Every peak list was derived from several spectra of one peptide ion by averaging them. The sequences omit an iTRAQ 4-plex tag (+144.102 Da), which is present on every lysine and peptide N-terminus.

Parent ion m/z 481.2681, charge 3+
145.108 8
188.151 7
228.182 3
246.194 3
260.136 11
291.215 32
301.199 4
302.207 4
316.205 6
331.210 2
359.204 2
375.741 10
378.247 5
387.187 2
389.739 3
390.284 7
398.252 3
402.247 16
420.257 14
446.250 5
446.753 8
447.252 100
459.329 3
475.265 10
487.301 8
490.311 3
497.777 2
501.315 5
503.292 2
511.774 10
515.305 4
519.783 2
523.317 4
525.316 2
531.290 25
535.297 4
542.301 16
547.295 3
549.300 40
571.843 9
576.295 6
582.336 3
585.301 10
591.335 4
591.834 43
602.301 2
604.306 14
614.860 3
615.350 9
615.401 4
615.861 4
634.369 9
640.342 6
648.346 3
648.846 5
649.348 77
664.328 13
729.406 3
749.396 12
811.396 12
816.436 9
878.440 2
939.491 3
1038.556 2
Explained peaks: 291.215 -> y1; 420.257 -> y2; 549.300 -> y3; 664.328 -> y4; 811.396 -> y5; 542.301 -> y6++; 591.834 -> y7++; 260.136 -> b1; 359.204 -> b2; 316.205 -> b3++; 389.739 -> b4++; 447.252 -> b5++; 511.774 -> b6++; 576.295 -> b7++; 402.247 -> y2-H2O; 531.290 -> y3-H2O; 331.210 -> a2; 475.265 -> precursor-H2O+++; 535.297 -> int. KFD; 634.369 -> int. VKFD; 145.108 -> intact tag
Proposed sequence: DVKFDEEK
Estimated confidence: 0.99
Modifications: only the fixed ones
Chemical formula: C56[13C]9H104N13[15N]3O20
Calculated monoisotopic mass: 1440.7826 Da
Backbone bonds with an ion: 7 of 7
Residues the ladder does not order: none

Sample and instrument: Organism(s): Plasmodium falciparum. Fragmentation was carried out by HCD.